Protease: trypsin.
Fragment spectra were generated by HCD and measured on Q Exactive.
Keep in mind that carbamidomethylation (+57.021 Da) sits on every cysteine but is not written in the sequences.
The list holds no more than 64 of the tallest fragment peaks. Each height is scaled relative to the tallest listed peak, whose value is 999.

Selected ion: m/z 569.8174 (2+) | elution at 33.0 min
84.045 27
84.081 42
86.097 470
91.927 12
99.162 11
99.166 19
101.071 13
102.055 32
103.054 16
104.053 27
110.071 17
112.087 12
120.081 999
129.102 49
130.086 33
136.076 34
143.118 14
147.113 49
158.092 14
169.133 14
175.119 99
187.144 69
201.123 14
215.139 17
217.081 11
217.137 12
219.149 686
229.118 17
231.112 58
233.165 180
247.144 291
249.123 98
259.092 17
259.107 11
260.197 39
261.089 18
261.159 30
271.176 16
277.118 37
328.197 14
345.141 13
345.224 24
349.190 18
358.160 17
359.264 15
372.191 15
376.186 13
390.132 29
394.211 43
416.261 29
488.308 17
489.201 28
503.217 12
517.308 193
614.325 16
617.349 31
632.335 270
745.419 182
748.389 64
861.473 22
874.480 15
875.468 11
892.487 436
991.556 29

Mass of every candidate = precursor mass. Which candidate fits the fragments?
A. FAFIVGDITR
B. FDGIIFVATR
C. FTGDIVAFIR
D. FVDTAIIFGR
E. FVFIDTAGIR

Option E. How many b and y ions match? 2 for A, 2 for B, 3 for C, 4 for D and 10 for E.

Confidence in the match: high
Peak identities:
| m/z | ion |
|---|---|
| 86.097 | Imm-L/I |
| 112.087 | Imm-R-NH3 |
| 120.081 | Imm-F |
| 158.092 | y1-NH3 |
| 175.119 | y1 |
| 201.123 | int(ID-CO) |
| 217.081 | int(DT) |
| 219.149 | a2 |
| 229.118 | int(ID) |
| 233.165 | int(FI-CO) |
| 247.144 | b2 |
| 261.159 | int(FI) |
| 271.176 | y2-NH3 |
| 328.197 | y3-NH3 |
| 345.141 | int(DTAG) |
| 345.224 | y3 |
| 376.186 | int(FID) |
| 394.211 | b3 |
| 416.261 | y4 |
| 517.308 | y5 |
| 614.325 | y6-H2O |
| 632.335 | y6 |
| 745.419 | y7 |
| 874.480 | y8-H2O |
| 875.468 | y8-NH3 |
| 892.487 | y8 |
| 991.556 | y9 |